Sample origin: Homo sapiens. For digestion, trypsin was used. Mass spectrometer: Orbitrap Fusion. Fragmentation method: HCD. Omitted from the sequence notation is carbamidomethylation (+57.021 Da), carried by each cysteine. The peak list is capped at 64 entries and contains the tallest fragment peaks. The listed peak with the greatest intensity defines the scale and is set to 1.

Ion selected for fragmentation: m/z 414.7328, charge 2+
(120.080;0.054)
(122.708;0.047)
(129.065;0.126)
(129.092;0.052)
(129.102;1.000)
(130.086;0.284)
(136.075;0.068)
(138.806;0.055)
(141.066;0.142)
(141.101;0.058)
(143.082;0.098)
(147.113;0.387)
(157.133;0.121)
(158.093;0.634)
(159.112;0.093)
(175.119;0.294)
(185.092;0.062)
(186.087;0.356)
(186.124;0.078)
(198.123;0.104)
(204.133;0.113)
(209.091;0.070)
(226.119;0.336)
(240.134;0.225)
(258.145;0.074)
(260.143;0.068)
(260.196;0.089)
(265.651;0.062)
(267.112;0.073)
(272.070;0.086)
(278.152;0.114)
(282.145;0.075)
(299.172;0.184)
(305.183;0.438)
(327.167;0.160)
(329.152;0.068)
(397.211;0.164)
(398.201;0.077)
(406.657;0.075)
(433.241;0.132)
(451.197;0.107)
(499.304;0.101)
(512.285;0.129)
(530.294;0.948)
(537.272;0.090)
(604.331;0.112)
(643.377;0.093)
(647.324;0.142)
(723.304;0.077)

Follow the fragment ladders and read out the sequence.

The 2+ precursor ion, m/z 414.7328, has neutral mass 827.451 Da.

y fragments, read from the C-terminus, starting with one water and one proton (19.018):
y1 147.113: +128.095 = K
y2 204.133: +57.020 = G
y3 305.183: +101.050 = T
y4 433.241: +128.058 = Q
y5 530.294: +97.053 = P
y6 643.377: +113.083 = L/I
Subtracting the last y ion from MH+: 185.08 = a gap, perhaps A + N, or G + Q

b ladder from the N-terminus, baseline proton = 1.007:
b2 186.087: +185.080 = a gap, perhaps A + N, or G + Q
b3 299.172: +113.085 = L/I

These steps get as far as (185.080 Da)LPQTGK, leaving the gaps open. L is written for L/I.

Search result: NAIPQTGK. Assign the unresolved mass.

Gap 185.080 -> NA (185.080)
Peptide mass: 827.450 Da (calculated).

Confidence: 0.99
Labelled peaks: y(1) (147.113), y(2) (204.133), y(3) (305.183), y(4) (433.241), y(5) (530.294), y(5)^2 (265.651), y(6) (643.377), b(2) (186.087), b(3) (299.172), y(1)-H2O (129.102), y(1)-NH3 (130.086), y(2)-H2O (186.124), y(5)-H2O (512.285), b(3)-NH3 (282.145), a(2) (158.093), internal PQ-CO (198.123), internal PQ (226.119), internal PQT (327.167)